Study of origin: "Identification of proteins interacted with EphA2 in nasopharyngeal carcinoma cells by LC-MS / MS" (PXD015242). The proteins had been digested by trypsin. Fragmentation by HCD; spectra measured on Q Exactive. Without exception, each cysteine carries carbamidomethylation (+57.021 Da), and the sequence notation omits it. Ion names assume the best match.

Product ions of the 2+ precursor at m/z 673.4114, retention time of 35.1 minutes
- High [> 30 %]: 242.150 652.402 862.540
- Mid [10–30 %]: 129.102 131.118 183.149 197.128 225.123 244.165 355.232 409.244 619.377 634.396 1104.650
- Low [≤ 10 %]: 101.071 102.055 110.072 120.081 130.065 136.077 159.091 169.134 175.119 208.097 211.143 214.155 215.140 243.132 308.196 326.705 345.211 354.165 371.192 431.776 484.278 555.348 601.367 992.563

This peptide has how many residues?
A total of 12 residues.

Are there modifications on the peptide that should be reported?
No reportable modification.

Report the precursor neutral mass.
1344.808 Da, found by subtracting 1.00728 from the m/z and multiplying the difference by 2.

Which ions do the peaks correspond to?
y2 +PK: 244.165
y3 +T: 345.211
y5 +PL: 555.348
y6 +P: 652.402
y6++: 326.705
y8 +PL: 862.540
y8++: 431.776
y10 +LE: 1104.650
b2 +IQ: 242.150
b3 +L: 355.232
b4 +E: 484.278
y1-H2O: 129.102
y6-H2O: 634.396
b2-NH3: 225.123
a2: 214.155
int. PL-CO: 183.149
int. LT-H2O: 197.128
int. PL: 211.143
int. LT: 215.140
int. LE: 243.132
int. PLP: 308.196
int. QLE: 371.192
int. PPLT: 409.244
int. PLPPLT: 619.377
Q immonium: 101.071
E immonium: 102.055

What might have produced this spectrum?
IQLEPLPPLTPK
Probability correct: 0.99